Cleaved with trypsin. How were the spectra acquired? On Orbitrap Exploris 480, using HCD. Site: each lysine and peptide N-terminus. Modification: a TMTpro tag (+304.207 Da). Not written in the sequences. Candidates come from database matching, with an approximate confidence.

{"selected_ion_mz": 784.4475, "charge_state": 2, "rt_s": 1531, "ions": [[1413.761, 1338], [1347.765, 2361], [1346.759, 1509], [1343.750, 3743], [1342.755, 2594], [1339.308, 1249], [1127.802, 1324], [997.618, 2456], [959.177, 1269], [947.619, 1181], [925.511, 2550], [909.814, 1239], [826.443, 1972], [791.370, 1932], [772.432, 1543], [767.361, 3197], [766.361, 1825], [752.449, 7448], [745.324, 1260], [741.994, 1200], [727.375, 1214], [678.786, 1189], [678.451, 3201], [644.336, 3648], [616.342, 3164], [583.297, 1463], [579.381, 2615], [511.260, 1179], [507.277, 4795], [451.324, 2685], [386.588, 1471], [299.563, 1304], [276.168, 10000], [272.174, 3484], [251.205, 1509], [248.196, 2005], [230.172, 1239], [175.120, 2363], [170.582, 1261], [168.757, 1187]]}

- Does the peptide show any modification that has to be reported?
  Yes - oxidation on M4.

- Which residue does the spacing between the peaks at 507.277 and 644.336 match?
  Difference 137.059, in line with histidine (H) (residue mass 137.059).

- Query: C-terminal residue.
  That is lysine (K).

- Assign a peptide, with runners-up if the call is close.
  - SDHM(ox)VVQK: near certain, 99%

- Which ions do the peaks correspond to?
  451.324 y1
507.277 b2
579.381 y2
616.342 a3
644.336 b3
678.451 y3
727.375 b4-CH4SO
752.449 parent-CH4SO²⁺
791.370 b4
826.443 b5-CH4SO
925.511 b6-CH4SO
997.618 y6-CH4SO

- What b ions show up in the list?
  b2, b3 and b4.

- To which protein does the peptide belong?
  AP-3 complex subunit beta-2 (Ap3b2, Q9JME5), residues 1007 to 1014.

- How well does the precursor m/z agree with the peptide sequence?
  Error in ppm: +7.6 (calculated m/z 784.4415).